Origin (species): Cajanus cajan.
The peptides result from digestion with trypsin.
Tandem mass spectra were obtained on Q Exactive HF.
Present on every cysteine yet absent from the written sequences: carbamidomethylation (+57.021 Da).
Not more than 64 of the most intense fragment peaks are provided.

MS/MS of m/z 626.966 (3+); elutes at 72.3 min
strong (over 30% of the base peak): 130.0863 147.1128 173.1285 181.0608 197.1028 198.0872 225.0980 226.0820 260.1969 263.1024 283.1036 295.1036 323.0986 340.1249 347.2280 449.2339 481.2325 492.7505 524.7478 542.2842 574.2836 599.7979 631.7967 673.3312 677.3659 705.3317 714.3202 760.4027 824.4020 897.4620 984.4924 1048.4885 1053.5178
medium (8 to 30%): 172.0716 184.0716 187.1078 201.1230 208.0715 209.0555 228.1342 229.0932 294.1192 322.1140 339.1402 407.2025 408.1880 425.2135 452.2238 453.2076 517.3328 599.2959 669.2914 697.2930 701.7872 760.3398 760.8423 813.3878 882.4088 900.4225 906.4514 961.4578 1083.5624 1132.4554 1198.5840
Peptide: QNGGLFDVSHM[Oxidation]CGLSLK [0.99]
Modified residues: oxidation on M11; Elemental formula: C79H127N23O26S2; Theoretical neutral mass: 1877.8764 Da; Explained intensity: 76%; Bonds covered: 11 of 16; From protein: Aminomethyltransferase (KK1_004552, A0A151STU4); Protein's organism: Cajanus cajan
Interpreted peaks:
mz,ion
130.0863,y1-17
147.1128,y1
172.0716,NG internal
173.1285,LS-28 internal
187.1078,VS internal
201.1230,LS internal
225.0980,b2-18
226.0820,b2-17
228.1342,GGL internal
229.0932,NGG internal
260.1969,y2
263.1024,FD internal
283.1036,b3-17
339.1402,b4-18
340.1249,b4-17
347.2280,y3
449.2339,y8-64^2+
452.2238,b5-18
453.2076,b5-17
481.2325,y8^2+
492.7505,y9-64^2+
517.3328,y5
524.7478,y9^2+
542.2842,y10-64^2+
574.2836,y10^2+
599.2959,b6-18
599.7979,y11-64^2+
631.7967,y11^2+
673.3312,y12-64^2+
677.3659,y6
705.3317,y12^2+
714.3202,b7-18
760.4027,y7-64
813.3878,b8-18
824.4020,y7
897.4620,y8-64
900.4225,b9-18
961.4578,y8
984.4924,y9-64
1048.4885,y9
1083.5624,y10-64
1198.5840,y11-64